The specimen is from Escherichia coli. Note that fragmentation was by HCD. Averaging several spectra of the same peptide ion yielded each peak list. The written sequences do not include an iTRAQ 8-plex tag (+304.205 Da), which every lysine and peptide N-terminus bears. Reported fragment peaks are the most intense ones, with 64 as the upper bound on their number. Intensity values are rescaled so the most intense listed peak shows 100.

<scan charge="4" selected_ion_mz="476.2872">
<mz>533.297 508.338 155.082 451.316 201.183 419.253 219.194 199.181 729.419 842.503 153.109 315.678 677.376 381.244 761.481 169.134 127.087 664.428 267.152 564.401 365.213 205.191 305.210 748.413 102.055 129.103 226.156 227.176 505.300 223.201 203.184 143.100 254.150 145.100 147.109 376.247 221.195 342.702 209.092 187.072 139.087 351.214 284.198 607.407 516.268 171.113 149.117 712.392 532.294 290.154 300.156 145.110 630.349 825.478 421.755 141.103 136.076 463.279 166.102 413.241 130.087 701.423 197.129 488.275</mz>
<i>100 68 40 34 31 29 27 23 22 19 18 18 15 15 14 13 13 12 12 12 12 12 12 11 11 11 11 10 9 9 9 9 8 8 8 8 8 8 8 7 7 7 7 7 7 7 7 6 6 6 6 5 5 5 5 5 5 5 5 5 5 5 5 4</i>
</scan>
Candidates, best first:
#1 NNPVLIGEPGVGK (0.99)
Mods: only the fixed ones
Formula: C71[13C]14H144N22[15N]2O24
Monoisotopic mass: 1901.1196 Da
Intensity explained: 61%
Bonds covered: 10 of 12
Protein match: Chaperone protein ClpB (clpB, P63284)
What each peak is:
* 102.055 = imm. E
* 127.087 = int(PG-CO)
* 155.082 = int(PG)
* 169.134 = int(PV-CO)
* 171.113 = int(IG)
* 187.072 = int(GE)
* 197.129 = int(PV)
* 199.181 = int(LI-CO)
* 227.176 = int(LI)
* 254.150 = int(PGV)
* 284.198 = int(LIG)
* 300.156 = int(IGE)
* 305.210 = whole tag
* 381.244 = y5^2+
* 413.241 = int(LIGE)
* 419.253 = b1
* 451.316 = y1
* 505.300 = a2
* 508.338 = y2
* 516.268 = b2-NH3
* 533.297 = b2
* 607.407 = y3
* 630.349 = b3
* 664.428 = y4
* 701.423 = a4
* 712.392 = b4-NH3
* 729.419 = b4
* 761.481 = y5
* 825.478 = b5-NH3
* 842.503 = b5